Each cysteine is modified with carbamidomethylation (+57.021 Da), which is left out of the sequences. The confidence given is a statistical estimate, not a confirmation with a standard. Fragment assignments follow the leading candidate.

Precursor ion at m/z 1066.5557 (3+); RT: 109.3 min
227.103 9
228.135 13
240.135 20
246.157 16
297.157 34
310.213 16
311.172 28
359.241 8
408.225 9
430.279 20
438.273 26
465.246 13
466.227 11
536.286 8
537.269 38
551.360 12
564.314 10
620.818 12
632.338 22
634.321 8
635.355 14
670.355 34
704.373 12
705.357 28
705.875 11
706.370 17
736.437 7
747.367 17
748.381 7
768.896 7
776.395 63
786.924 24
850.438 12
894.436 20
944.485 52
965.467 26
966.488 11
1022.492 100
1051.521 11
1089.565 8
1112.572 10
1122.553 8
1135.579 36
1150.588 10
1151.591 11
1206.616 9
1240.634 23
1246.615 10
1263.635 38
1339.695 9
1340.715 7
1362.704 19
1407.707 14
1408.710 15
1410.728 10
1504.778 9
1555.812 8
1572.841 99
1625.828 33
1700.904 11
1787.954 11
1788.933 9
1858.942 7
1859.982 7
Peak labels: 246.157 y2 +AR | 359.241 y3 +L | 430.279 y4 +A | 632.338 y6 +SD | 747.367 y7 +D | 894.436 y8 +F | 965.467 y9 +A | 1022.492 y10 +G | 1135.579 y11 +I | 1263.635 y12 +Q | 1362.704 y13 +V | 1572.841 y15 +PL | 786.924 y15^2 | 1700.904 y17 +GA | 240.135 b3 +PAA | 311.172 b4 +A | 408.225 b5 +P | 537.269 b6 +E | 634.321 b7 +P | 705.357 b8 +A | 776.395 b9 +A | 944.485 b11 +PA | 1112.572 b13 +PA | 1240.634 b14 +Q | 1339.695 b15 +V | 1410.728 b16 +A | 1625.828 b19 +SGA | 1246.615 y12-NH3 | 1555.812 y15-NH3 | 227.103 int PE | 228.135 int QV | 297.157 int PAQ | 310.213 int PLV | 438.273 int PLVQ | 465.246 int PAPAQ | 551.360 int PLVQI | 564.314 int PAPAQV
Proposed sequence: PAAAPEPAAPAPAQVASGAPLVQIGAFDSDALAR (prob. 0.90)
Modifications: none
Theoretical neutral mass: 3196.6517 Da
Precursor error: -2.0 ppm
Bonds covered: 25 of 33
Measured neutral mass: 3196.645 Da
Stretches of unproven order: P1-A3, P10-A11, P12-A13, G18-A19, P20-L21, S29-D30, A33-R34

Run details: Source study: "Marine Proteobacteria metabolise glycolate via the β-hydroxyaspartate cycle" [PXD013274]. Taxon: Paracoccus denitrificans PD1222. Conditions of this sample: strain: PD1222; material: cells; time: mid-exponential phase; extract: SDS lysate, tryptic peptides (SP3). The protein sample was treated with trypsin for digestion. Data were collected on Q Exactive.